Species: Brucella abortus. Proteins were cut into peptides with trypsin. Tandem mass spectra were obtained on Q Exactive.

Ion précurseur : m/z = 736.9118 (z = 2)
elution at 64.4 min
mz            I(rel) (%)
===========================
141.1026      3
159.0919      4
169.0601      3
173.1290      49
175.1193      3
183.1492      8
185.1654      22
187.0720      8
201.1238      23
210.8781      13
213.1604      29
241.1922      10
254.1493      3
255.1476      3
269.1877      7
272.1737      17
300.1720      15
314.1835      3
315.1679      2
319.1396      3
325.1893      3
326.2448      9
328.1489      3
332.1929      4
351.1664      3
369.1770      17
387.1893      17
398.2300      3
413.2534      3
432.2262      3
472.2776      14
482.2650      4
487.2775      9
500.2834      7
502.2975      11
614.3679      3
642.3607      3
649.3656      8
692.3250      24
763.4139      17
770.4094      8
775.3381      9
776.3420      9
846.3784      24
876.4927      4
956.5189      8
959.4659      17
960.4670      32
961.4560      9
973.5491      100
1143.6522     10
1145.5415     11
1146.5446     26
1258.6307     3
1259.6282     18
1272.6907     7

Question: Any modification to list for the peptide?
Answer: None to report.

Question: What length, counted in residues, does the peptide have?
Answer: 14 residues long.

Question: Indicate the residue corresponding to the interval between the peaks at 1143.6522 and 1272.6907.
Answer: The gap comes to 129.0385. The residue that fits is glutamate (E), residue mass 129.0426.

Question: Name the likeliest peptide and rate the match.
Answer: {"SIEGLPINFGIQGK": "99%"}

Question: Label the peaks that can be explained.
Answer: y_9 973.5491, a_2 173.1290, b_2 201.1238, b_4-H2O 369.1770, b_4 387.1893, y_7 763.4139, y_5 502.2975, y_11 1143.6522, y_9 2+ 487.2775, y_6 649.3656, y_9-NH3 956.5189, int. EG 187.0720, y_12 1272.6907, y_8 876.4927, y_3 332.1929, b_5-H2O 482.2650, int. PINFGI 642.3607, y_3-H2O 314.1835, int. PIN 325.1893, int. INFG 432.2262, int. NFG 319.1396, int. EG-H2O 169.0601, y_3-NH3 315.1679
Another precursor seems to contribute: IVIWLAC[+57.0215]DEVPR/2 at m/z 735.89, with y_1 175.1193, b_2 213.1604, y_2 272.1737, b_3 326.2448, y_4 500.2834, y_6 775.3381, y_7 846.3784, y_8 959.4659, y_9 1145.5415, y_10 1258.6307